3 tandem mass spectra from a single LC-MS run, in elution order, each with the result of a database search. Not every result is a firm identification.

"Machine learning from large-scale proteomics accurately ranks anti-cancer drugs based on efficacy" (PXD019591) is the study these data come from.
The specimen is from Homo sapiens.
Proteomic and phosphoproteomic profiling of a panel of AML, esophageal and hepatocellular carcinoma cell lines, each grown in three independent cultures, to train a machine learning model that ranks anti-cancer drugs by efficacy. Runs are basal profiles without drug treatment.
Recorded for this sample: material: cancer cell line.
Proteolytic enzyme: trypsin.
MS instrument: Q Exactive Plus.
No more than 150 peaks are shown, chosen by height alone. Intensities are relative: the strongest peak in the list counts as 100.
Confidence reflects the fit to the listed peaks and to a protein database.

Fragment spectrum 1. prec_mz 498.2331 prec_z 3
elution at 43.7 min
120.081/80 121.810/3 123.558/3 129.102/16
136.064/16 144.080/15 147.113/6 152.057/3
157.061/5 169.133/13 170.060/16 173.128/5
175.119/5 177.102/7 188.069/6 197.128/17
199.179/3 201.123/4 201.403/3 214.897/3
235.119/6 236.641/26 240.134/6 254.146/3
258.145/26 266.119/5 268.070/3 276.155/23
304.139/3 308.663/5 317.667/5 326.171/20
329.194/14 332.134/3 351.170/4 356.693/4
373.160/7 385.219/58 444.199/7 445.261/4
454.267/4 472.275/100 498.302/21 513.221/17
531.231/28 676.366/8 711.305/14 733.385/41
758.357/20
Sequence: SS(+79.97)PHASLGGFPVEK
Confidence: tentative, 55%
Competing matches: SSPHAS(+79.97)LGGFPVEK (speculative, 25%); S(+79.97)SPHASLGGFPVEK (speculative, 10%)
These differ only in where the modification sits.
Protein: Homeobox protein Hox-D13 (HOXD13, P35453)
Organism: Homo sapiens
Peak labels for the leading candidate:
m/z 472.275: y4
m/z 120.081: immonium F
m/z 733.385: y7
m/z 258.145: y2-H2O
m/z 236.641: y4++
m/z 276.155: y2
m/z 326.171: int(PVE)
m/z 197.128: int(PV)
m/z 129.102: y1-H2O
m/z 169.133: int(PV-CO)
m/z 676.366: y6
m/z 147.113: y1
m/z 235.119: int(PH)
m/z 157.061: b2-H3PO4
m/z 173.128: int(SL-CO)
m/z 201.123: int(SL)
m/z 454.267: y4-H2O

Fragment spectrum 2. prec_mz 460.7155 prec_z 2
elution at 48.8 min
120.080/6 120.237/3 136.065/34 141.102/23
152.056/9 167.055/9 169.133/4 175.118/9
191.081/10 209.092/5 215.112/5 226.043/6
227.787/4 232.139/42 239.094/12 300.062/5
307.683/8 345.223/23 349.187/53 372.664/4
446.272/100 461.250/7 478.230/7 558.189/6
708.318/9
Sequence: (-17.03)-QPS(+79.97)VTIGR
Confidence: firm, 99%
Modified residues: cyclisation to pyroglutamate on the N-terminus and phosphorylation on S3
Backbone bonds with an ion: 5 of 7
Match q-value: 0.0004
Protein: Forkhead box protein K1 (FOXK1, P85037)
Organism: Homo sapiens
Peak labels:
m/z 446.272: y4
m/z 232.139: y2
m/z 345.223: y3
m/z 191.081: b2-H2O
m/z 175.118: y1
m/z 307.683: y6-H3PO4++
m/z 478.230: b5-H3PO4
m/z 558.189: b5-H2O
m/z 215.112: y2-NH3
m/z 209.092: b2

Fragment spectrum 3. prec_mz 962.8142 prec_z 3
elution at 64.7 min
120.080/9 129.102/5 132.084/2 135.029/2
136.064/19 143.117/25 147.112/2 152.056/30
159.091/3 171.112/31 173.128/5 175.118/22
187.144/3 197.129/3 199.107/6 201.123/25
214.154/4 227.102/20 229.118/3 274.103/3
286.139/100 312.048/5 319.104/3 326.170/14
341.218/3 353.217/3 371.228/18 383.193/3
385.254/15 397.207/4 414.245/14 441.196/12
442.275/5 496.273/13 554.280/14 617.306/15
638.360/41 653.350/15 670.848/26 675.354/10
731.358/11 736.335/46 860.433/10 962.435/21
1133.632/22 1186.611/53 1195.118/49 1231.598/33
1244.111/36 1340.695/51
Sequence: GLDIPEVDLVIQSS(+79.97)PPKDVESYIHR
Confidence: fair, 75%
Competing matches: GLDIPEVDLVIQS(+79.97)SPPKDVESYIHR (speculative, 15%)
These differ only in where the modification sits.
Protein: Nucleolar RNA helicase 2 (DDX21, Q9NR30)
Organism: Homo sapiens
Peak labels for the leading candidate:
m/z 286.139: b3
m/z 1340.695: y11
m/z 171.112: b2
m/z 670.848: y11++
m/z 143.117: a2
m/z 175.118: y1
m/z 653.350: int(PEVDLV)
m/z 326.170: int(DIP)
m/z 554.280: int(PEVDL)
m/z 496.273: b5
m/z 441.196: int(PEVD)
m/z 675.354: y5
m/z 341.218: int(VIQ)